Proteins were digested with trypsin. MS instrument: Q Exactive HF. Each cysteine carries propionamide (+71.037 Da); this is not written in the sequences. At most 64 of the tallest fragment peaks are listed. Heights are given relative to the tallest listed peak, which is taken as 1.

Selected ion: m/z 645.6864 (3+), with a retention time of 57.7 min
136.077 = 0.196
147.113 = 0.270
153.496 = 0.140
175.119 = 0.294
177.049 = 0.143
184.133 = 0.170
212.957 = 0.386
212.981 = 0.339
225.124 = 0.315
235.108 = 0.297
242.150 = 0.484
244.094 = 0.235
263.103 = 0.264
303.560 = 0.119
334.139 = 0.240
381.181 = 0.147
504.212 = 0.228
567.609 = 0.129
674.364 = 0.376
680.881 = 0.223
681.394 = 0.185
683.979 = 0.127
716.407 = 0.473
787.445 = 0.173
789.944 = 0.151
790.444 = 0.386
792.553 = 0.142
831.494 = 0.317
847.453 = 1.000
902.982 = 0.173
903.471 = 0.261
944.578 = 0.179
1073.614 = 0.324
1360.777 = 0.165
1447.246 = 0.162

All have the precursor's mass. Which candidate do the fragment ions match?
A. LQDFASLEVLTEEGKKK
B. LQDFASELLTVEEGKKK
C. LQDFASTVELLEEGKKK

Pick C, LQDFASTVELLEEGKKK. Number of matched b and y ions: 7 for A, 7 for B and 9 for C.

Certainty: 99%
Assigned peaks: 147.11 (y(1)+); 831.49 (y(7)+); 944.58 (y(8)+); 1073.61 (y(9)+); 1360.78 (y(12)+); 716.41 (y(13)++); 789.94 (y(14)++); 847.45 (y(15)++); 242.15 (b(2)+); 225.12 (b(2)-NH3+); 235.11 (int(DF-CO)); 244.09 (int(QD)); 263.10 (int(DF)); 334.14 (int(DFA))